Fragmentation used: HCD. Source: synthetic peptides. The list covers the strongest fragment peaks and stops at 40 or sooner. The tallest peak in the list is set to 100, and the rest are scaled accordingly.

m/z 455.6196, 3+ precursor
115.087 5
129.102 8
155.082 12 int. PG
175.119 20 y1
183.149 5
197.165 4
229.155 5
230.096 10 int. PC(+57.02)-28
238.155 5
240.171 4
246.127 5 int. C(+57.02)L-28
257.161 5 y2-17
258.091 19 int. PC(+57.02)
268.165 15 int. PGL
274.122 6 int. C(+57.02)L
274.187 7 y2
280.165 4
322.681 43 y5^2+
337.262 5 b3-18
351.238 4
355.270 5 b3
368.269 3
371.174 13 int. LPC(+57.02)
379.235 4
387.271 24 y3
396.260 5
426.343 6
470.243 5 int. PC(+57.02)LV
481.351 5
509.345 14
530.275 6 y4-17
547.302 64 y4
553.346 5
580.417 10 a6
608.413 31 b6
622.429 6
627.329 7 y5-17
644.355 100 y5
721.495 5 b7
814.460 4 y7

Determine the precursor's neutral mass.
1363.837 Da, from (m/z − 1.00728) × 3.

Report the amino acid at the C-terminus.
Arginine, written R.

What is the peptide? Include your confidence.
KLLVPGLPC(+57.02)LVR
Posterior probability: 99%

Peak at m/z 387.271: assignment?
The identity of the m/z 387.271 peak is y3: the last 3 residues (LVR), charge 1+.